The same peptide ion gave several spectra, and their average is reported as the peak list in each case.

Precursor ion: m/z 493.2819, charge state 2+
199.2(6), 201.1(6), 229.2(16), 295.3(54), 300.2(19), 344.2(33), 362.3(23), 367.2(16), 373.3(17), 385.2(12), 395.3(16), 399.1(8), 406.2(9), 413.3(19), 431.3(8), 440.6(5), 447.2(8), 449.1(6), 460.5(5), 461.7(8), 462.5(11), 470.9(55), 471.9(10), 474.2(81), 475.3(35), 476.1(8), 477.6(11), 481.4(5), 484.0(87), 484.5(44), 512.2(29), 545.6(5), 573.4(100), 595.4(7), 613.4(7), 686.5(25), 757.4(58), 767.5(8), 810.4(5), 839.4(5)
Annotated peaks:
y3+	373.3
y4+	474.2
y5+	573.4
y6+	686.5
y6++	344.2
y7+	757.4
b2+	229.2
b3+	300.2
b4+	413.3
b6+	613.4
b8+	839.4
b4-H2O+	395.3
b6-H2O+	595.4
a2+	201.1
precursor-H2O++	484.0
y4+ M+1	475.3
Candidate: LDALVTPEK (prob. 99%)
Chemical formula: C44H76N10O15 | Calculated mass: 984.5492 Da | Intensity explained: 60%

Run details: organism=Schizosaccharomyces pombe. How were the ions fragmented? By CID. Fragment m/z values are accurate only to about 0.5.